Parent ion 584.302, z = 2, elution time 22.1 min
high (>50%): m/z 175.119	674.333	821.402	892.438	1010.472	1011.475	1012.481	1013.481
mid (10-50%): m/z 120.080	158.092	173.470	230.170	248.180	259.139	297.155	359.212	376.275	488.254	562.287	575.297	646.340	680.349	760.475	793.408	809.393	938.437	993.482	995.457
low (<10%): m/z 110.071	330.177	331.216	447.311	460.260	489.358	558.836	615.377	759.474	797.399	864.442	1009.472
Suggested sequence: [TMT6plex]-EEWFATR
Estimated confidence: very high, 99%
Competing matches: nothing close
Mods: a TMT 6/10/11-plex tag on the N-terminus
Theoretical neutral mass: 1166.5923 Da
Protein match: COX assembly mitochondrial protein (CTHT_0060600, G0SF29)
Taxon: Chaetomium thermophilum
Precursor neutral mass: 1166.589 Da
Order taken from the database: none
Annotated peaks: b4 (821.402), b3 (674.333), y1 (175.119), b5 (892.438), b2 (488.254), y5 (680.349), cleaved tag (230.170), y6 (809.393), Imm-F (120.080), y2-NH3 (259.139), b1 (359.212), b6 (993.482), precursor-H2O^2+ (575.297), a4 (793.408), y1-NH3 (158.092), a3 (646.340), y3-NH3 (330.177), a2 (460.260), a1 (331.216), a5 (864.442)

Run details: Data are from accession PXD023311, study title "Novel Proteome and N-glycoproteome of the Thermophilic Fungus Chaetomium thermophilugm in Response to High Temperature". The sample originates from Thermochaetoides thermophila. Sample details: strain: CGMCC 3.17990; material: mycelium; medium: CCM medium; time: 3 days growth; temperature: 30, 50 and 55 °C mixed in one TMT set; fraction: 16. Protein digestion was performed with trypsin. How were the spectra acquired? On Q Exactive Plus, using HCD.